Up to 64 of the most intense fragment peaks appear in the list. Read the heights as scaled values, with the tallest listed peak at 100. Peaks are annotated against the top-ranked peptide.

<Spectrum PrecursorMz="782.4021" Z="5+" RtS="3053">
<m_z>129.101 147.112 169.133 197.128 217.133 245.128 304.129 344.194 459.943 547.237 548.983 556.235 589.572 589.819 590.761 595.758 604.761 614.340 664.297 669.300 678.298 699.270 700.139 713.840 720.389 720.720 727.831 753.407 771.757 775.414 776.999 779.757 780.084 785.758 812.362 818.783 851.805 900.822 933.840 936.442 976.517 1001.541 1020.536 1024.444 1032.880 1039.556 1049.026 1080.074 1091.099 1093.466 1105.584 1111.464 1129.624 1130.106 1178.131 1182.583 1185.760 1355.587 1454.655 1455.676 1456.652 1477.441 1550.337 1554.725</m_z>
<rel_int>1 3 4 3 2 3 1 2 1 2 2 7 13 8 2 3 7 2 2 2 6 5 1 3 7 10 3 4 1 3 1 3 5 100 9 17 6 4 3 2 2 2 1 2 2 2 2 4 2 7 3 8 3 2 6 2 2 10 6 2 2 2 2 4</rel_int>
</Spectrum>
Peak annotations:
m/z 147.11: y1
m/z 548.98: y15^3+
m/z 1080.07: y21^2+
m/z 720.39: y21^3+
m/z 753.41: y22^3+
m/z 1178.13: y23^2+
m/z 785.76: y23^3+
m/z 818.78: y24^3+
m/z 851.81: y25^3+
m/z 900.82: y26^3+
m/z 1032.88: y30^3+
m/z 304.13: b2
m/z 699.27: b5
m/z 812.36: b6
m/z 1024.44: b8
m/z 1111.46: b9
m/z 556.24: b9^2+
m/z 604.76: b10^2+
m/z 1355.59: b11
m/z 678.30: b11^2+
m/z 1454.66: b12
m/z 727.83: b12^2+
m/z 129.10: y1-18
m/z 1093.47: b9-18
m/z 547.24: b9-18^2+
m/z 595.76: b10-18^2+
m/z 669.30: b11-18^2+
m/z 169.13: int. VP-28
m/z 197.13: int. VP
m/z 217.13: int. PF-28
m/z 245.13: int. PF
m/z 344.19: int. PFV
m/z 720.72: y21^3+ M+1
Peptide candidates:
  (+42.01)-FNEEHIPDSPFVVPVASPSGDARRLTVSSLQESGLK | good
Calculated monoisotopic mass: 3906.9752 Da
Precursor mass error: -0.3 ppm
Matched intensity: 75%
Protein match: Filamin-A (FLNA, P21333)
Position in protein: 2311-2346
Precursor neutral mass: 3906.974 Da

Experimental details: Source organism: Homo sapiens. Cleavage enzyme: trypsin. The data were collected using HCD fragmentation.